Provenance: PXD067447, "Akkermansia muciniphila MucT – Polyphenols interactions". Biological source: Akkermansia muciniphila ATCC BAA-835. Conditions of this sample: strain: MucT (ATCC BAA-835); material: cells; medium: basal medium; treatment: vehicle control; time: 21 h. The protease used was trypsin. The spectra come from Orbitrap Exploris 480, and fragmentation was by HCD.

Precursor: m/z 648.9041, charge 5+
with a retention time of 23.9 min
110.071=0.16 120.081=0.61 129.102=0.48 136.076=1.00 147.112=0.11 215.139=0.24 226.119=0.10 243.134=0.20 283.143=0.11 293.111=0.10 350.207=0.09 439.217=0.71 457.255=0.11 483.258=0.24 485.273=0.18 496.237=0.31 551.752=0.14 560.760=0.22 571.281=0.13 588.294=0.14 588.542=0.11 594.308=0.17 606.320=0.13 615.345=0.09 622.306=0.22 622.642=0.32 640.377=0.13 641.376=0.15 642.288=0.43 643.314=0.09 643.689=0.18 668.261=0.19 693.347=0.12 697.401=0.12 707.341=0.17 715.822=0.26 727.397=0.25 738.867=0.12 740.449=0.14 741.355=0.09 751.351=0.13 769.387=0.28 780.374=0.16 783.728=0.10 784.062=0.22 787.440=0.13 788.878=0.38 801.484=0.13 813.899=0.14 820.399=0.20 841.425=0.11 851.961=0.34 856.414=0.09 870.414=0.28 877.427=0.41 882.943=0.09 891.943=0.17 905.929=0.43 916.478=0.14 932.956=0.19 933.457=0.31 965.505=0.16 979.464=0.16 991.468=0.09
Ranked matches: {"TGEHQDFKNRSLYYAFYENPGEHNAPR": "90%"}
PTMs: none
Elemental formula: C144H202N42O45
Calculated mass: 3239.4809 Da
Error: +1.0 ppm
Measured neutral mass: 3239.484 Da
Assigned peaks: 457.255 y4, 594.308 y5, 780.374 y7, 877.427 y8, 439.217 y8^2, 991.468 y9, 496.237 y9^2, 560.760 y10^2, 642.288 y11^2, 715.822 y12^2, 751.351 y13^2, 668.261 b6, 707.341 b12^2, 788.878 b13^2, 870.414 b14^2, 905.929 b15^2, 979.464 b16^2, 551.752 y10-H2O^2, 293.111 int. YE, 110.071 imm. H, 120.081 imm. F, 136.076 imm. Y
Likely interfering peptide: LEKGEGLPQYMKDHPVYYAGPAK/4 at m/z 648.58, with 147.112 y1, 243.134 b2, 606.320 y6, 727.397 b7, 769.387 y7, 965.505 y9